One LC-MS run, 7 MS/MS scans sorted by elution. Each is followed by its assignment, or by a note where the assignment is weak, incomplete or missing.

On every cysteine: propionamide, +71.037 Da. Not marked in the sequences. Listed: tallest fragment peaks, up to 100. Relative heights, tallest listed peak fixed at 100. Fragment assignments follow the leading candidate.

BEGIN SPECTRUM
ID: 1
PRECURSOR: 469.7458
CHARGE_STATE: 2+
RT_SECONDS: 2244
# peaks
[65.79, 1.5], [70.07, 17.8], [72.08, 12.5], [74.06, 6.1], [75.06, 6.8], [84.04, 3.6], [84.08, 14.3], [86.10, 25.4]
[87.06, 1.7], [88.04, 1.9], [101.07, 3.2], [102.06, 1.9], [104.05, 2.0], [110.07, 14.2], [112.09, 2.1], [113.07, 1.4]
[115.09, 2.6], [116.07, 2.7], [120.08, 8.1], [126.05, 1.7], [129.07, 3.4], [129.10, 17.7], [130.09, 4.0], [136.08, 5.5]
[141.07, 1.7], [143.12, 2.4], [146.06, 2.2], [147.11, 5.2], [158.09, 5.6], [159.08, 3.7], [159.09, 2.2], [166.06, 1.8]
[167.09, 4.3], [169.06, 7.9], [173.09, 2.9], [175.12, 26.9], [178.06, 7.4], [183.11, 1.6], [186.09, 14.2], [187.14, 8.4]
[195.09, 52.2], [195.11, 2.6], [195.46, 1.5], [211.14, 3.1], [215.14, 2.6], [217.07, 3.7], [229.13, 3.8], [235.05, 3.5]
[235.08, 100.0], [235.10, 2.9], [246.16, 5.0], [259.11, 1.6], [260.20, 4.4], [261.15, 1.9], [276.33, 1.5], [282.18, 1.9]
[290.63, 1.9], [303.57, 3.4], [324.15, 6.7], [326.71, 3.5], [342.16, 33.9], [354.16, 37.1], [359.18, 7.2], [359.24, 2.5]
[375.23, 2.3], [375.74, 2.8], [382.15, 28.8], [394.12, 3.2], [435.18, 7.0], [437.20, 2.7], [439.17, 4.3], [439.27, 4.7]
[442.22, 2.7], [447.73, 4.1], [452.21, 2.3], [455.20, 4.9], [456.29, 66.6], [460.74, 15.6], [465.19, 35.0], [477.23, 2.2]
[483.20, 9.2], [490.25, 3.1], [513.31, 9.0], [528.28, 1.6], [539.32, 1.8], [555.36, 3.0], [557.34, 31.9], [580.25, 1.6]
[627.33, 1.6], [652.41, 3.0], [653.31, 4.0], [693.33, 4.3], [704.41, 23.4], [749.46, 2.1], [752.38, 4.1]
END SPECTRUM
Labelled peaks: 175.12 (y(1)), 246.16 (y(2)), 359.24 (y(3)), 456.29 (y(4)), 557.34 (y(5)), 704.41 (y(6)), 235.08 (b(2)), 382.15 (b(3)), 483.20 (b(4)), 580.25 (b(5)), 290.63 (b(5)^2), 693.33 (b(6)), 158.09 (y(1)-NH3), 229.13 (y(2)-NH3), 439.27 (y(4)-NH3), 539.32 (y(5)-H2O), 217.07 (b(2)-H2O), 465.19 (b(4)-H2O), 354.16 (a(3)), 455.20 (a(4)), 460.74 (p-H2O^2), 211.14 (internal PL), 70.07 (imm(P)), 74.06 (imm(T)), 86.10 (imm(L/I)), 110.07 (imm(H)), 112.09 (imm(R-NH3)), 120.08 (imm(F))
Best hit: HN[Ammonia-loss]FTPLAR, medium
Observed mass: 937.477 Da

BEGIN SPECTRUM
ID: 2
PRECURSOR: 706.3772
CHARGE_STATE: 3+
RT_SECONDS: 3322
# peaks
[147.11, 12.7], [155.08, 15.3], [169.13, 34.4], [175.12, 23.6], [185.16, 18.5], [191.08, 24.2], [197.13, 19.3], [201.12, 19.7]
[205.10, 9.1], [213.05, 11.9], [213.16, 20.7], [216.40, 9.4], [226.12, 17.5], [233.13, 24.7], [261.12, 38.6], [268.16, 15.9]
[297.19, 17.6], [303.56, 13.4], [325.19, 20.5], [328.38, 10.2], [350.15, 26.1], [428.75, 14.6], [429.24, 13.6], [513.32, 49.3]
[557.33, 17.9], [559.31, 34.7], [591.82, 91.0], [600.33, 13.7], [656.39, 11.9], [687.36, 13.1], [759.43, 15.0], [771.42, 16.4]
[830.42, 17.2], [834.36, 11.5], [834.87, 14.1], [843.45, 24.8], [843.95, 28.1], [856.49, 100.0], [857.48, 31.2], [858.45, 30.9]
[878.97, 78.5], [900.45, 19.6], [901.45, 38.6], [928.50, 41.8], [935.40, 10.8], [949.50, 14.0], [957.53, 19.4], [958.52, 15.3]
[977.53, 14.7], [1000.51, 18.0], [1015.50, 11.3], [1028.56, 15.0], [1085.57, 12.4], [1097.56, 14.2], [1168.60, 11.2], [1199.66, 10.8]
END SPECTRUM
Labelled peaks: 175.12 (y(1)), 759.43 (y(7)), 856.49 (y(8)), 428.75 (y(8)^2), 843.45 (y(15)^2), 878.97 (y(16)^2), 928.50 (y(17)^2), 261.12 (b(2)), 1000.51 (b(9)-NH3), 233.13 (a(2)), 268.16 (internal PVA), 325.19 (internal PVAG), 843.95 (y(15)^2 isotope)
Best hit: YPVAGYRPLQDPPSTSLVR isolated at M+1, fairly high
Observed mass: 2116.110 Da (M+1 peak)

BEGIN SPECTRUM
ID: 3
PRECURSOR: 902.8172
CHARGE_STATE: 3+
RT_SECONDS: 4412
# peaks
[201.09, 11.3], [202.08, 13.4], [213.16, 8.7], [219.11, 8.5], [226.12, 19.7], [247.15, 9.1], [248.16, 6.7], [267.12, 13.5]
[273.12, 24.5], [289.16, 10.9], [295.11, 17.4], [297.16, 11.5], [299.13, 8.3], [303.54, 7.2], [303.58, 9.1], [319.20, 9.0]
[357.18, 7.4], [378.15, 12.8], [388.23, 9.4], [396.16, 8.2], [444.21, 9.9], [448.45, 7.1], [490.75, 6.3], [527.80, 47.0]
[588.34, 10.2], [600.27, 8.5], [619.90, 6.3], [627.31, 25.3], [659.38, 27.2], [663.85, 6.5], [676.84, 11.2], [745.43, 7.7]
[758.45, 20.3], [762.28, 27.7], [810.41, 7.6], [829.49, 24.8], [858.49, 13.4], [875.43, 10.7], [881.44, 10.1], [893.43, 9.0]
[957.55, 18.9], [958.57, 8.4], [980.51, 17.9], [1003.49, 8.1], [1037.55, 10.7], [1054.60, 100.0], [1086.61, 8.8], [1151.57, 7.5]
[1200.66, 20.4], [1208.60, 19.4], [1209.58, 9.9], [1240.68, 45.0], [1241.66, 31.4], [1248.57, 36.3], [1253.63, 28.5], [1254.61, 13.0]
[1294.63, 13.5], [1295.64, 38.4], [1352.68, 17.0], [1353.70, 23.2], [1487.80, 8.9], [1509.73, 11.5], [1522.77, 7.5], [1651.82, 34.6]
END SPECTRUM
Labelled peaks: 289.16 (y(2)), 388.23 (y(3)), 588.34 (y(5)), 659.38 (y(6)), 758.45 (y(7)), 829.49 (y(8)), 957.55 (y(9)), 1054.60 (y(10)), 527.80 (y(10)^2), 201.09 (b(2)), 600.27 (b(6)), 810.41 (b(8)), 881.44 (b(9)), 980.51 (b(10)), 490.75 (b(10)^2), 627.31 (b(13)^2), 1352.68 (b(14)), 676.84 (b(14)^2), 1522.77 (b(16)), 1651.82 (b(17)), 213.16 (internal VL), 226.12 (internal PQ), 297.16 (internal PQA)
Best hit: AEEGGRPLAVGTDVLGEPQAVASLVNR isolated at M+1, high
Observed mass: 2705.430 Da (M+1 peak)

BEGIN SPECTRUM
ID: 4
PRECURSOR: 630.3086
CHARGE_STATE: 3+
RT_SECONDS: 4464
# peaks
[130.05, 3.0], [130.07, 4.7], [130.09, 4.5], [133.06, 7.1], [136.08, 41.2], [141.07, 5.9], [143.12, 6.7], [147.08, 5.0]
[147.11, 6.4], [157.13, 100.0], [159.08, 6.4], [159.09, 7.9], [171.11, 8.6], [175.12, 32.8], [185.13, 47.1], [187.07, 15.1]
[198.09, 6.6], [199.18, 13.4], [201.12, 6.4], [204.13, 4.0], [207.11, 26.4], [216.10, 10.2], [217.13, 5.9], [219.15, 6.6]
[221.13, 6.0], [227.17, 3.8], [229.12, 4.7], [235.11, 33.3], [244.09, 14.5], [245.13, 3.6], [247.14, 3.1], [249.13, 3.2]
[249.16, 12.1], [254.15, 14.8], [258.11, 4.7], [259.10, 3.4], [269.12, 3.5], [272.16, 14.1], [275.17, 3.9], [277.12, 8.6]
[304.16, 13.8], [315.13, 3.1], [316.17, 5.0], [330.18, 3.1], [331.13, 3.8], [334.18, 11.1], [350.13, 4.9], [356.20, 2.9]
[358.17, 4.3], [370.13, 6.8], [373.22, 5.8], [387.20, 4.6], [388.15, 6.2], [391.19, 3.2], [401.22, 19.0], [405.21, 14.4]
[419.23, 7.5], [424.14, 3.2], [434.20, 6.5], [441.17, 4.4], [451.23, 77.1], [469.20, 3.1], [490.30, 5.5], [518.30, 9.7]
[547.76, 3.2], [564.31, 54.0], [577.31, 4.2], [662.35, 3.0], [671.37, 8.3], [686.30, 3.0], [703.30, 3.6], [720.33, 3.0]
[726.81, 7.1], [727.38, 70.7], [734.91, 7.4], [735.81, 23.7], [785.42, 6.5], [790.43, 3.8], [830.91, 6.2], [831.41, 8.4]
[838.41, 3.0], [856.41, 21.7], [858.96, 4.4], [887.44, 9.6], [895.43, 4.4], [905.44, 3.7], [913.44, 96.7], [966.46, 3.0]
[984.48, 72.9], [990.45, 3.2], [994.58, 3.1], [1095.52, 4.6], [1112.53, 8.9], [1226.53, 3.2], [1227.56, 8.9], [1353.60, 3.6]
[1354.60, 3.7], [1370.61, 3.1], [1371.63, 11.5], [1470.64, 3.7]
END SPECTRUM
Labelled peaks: 175.12 (y(1)), 304.16 (y(2)), 451.23 (y(3)), 564.31 (y(4)), 727.38 (y(5)), 856.41 (y(6)), 913.44 (y(7)), 984.48 (y(8)), 1227.56 (y(10)), 1371.63 (y(12)), 185.13 (b(2)), 272.16 (b(3)), 419.23 (b(4)), 518.30 (b(5)), 662.35 (b(7)), 905.44 (b(9)), 434.20 (y(3)-NH3), 838.41 (y(6)-H2O), 895.43 (y(7)-H2O), 1095.52 (y(9)-NH3), 547.76 (y(9)-H2O^2), 1353.60 (y(12)-H2O), 1354.60 (y(12)-NH3), 254.15 (b(3)-H2O), 401.22 (b(4)-H2O), 157.13 (a(2)), 490.30 (a(5)), 159.08 (internal GE-CO), 187.07 (internal GE), 201.12 (internal IS), 207.11 (internal SF-CO), 216.10 (internal N[Deamidated]Q-CO), 219.15 (internal FV-CO), 235.11 (internal SF), 244.09 (internal N[Deamidated]Q), 247.14 (internal FV), 258.11 (internal AGE), 277.12 (internal FE), 315.13 (internal N[Deamidated]QA), 316.17 (internal SFV-H2O), 331.13 (internal SN[Deamidated]Q), 334.18 (internal SFV), 350.13 (internal GEY), 388.15 (internal GSN[Deamidated]Q), 136.08 (imm(Y))
Best hit: AISFVGSN[Deamidated]QAGEYIFER, fairly high; AISFVGSNQ[Deamidated]AGEYIFER, very low
Localization is not certain.
Observed mass: 1887.904 Da

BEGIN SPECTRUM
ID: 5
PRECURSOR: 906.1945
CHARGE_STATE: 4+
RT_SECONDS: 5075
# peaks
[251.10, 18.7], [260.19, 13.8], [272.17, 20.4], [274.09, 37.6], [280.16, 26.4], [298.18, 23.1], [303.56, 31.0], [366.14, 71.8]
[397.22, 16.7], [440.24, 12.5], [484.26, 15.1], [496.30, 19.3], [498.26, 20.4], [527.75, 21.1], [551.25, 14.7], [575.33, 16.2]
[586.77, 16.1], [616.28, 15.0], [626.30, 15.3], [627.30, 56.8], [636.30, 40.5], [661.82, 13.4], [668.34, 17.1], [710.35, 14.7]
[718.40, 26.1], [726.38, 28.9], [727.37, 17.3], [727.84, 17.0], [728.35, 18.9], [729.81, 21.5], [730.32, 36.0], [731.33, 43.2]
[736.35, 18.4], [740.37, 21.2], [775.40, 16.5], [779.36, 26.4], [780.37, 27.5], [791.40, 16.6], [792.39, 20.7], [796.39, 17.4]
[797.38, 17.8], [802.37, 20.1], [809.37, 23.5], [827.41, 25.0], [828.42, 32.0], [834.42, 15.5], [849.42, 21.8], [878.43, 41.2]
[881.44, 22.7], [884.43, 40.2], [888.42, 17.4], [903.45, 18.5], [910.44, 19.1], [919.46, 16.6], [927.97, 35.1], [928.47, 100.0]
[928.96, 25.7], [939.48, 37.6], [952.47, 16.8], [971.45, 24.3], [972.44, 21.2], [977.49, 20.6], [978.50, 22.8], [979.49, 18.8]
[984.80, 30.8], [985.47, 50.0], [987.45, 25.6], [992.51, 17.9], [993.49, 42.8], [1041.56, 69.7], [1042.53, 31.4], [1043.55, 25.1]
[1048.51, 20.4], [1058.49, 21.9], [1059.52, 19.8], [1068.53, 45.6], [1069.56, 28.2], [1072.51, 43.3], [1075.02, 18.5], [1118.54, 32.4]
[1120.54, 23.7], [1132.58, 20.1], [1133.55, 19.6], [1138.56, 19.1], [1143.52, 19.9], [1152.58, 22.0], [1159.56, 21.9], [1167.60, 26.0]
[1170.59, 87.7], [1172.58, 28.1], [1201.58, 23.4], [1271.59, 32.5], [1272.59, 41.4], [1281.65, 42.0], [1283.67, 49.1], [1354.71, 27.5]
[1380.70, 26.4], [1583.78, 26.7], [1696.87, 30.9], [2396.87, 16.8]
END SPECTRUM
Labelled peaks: 498.26 (y(4)), 627.30 (y(5)), 726.38 (y(6)), 827.41 (y(7)), 928.47 (y(8)), 1041.56 (y(9)), 1170.59 (y(10)), 1283.67 (y(11)), 1354.71 (y(12)), 1583.78 (y(14)), 792.39 (y(14)^2), 1696.87 (y(15)), 927.97 (y(17)^2), 993.49 (y(18)^2), 1075.02 (y(19)^2), 1118.54 (y(20)^2), 740.37 (b(6)), 797.38 (b(7)), 884.43 (b(8)), 971.45 (b(9)), 1072.51 (b(10)), 1271.59 (b(12)), 636.30 (b(12)^2), 736.35 (b(14)^2), 910.44 (y(8)-H2O), 1152.58 (y(10)-H2O), 919.46 (y(17)-NH3^2), 1201.58 (y(22)-H2O^2), 780.37 (b(7)-NH3), 527.75 (b(10)-H2O^2), 727.84 (b(14)-NH3^2), 809.37 (b(15)-NH3^2), 828.42 (y(7) isotope), 1272.59 (b(12) isotope)
Best hit: KPDVNWGSSTQALSYMSALDNALELTTVEDHVK isolated at M+2, high
Observed mass: 3620.749 Da (M+2 peak)

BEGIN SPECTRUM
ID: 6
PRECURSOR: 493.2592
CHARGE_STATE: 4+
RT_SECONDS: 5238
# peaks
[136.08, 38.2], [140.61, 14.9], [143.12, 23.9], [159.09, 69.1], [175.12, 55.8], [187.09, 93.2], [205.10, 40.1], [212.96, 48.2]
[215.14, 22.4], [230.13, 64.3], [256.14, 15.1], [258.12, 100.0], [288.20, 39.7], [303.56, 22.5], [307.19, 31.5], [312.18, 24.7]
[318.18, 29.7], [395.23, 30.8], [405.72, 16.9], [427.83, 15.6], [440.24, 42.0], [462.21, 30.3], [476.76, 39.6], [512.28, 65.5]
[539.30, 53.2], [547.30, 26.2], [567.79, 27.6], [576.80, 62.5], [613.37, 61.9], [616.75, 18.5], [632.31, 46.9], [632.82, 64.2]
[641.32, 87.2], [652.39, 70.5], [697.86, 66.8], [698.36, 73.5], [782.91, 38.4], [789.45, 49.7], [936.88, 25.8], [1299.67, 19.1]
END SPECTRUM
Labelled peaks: 175.12 (y(1)), 312.18 (y(2)), 440.24 (y(3)), 539.30 (y(4)), 652.39 (y(5)), 789.45 (y(6)), 395.23 (y(6)^2), 476.76 (y(7)^2), 318.18 (y(7)^3), 512.28 (y(8)^2), 576.80 (y(9)^2), 641.32 (y(10)^2), 697.86 (y(11)^2), 782.91 (y(13)^2), 258.12 (b(2)), 462.21 (b(4)), 567.79 (y(9)-H2O^2), 632.31 (y(10)-H2O^2), 230.13 (a(2)), 205.10 (internal FG), 136.08 (imm(Y)), 159.09 (imm(W)), 632.82 (y(10)-H2O^2 isotope), 698.36 (y(11)^2 isotope)
Best hit: AWFGLLEEAYHLVQHR isolated at M+1, high
Observed mass: 1969.008 Da (M+1 peak)

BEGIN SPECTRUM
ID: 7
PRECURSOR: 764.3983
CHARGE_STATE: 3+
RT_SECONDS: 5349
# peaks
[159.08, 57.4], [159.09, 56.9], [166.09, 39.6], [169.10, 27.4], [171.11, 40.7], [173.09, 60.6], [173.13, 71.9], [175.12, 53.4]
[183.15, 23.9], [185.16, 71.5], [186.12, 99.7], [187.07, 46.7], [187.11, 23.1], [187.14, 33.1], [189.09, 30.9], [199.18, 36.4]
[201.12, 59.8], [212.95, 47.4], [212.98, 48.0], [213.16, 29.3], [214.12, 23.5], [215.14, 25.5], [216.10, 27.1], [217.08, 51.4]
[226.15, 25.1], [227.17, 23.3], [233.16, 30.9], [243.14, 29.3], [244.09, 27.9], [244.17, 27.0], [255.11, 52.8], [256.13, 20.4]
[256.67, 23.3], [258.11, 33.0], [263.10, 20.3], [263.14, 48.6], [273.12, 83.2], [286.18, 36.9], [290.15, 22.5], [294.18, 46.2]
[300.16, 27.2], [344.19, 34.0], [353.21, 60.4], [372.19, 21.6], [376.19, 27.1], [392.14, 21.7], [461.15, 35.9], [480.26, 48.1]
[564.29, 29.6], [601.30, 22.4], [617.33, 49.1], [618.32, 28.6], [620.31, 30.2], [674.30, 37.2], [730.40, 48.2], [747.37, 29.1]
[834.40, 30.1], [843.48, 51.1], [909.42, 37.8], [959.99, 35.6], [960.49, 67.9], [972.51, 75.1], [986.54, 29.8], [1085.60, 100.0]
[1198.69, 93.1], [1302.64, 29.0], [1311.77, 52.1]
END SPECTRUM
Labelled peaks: 294.18 (y(2)), 480.26 (y(3)), 617.33 (y(4)), 730.40 (y(5)), 843.48 (y(6)), 972.51 (y(7)), 1085.60 (y(8)), 1198.69 (y(9)), 1311.77 (y(10)), 959.99 (y(15)^2), 159.08 (b(2)), 273.12 (b(3)), 372.19 (b(4)), 255.11 (b(3)-H2O), 376.19 (internal DFL), 461.15 (internal SEED), 159.09 (imm(W)), 960.49 (y(15)^2 isotope)
Best hit: GTNVSEEDFLLLELLHWFK isolated at M+1, high
Observed mass: 2290.173 Da (M+1 peak)

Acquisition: Derived from Bos taurus. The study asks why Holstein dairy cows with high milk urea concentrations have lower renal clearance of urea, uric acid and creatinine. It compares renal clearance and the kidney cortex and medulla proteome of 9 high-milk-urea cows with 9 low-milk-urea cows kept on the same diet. Recorded for this sample: strain: German Holstein; material: kidney cortex and medulla; medium: total mixed ration, 15% crude protein. Enzyme: trypsin. The instrument used was Q Exactive HF.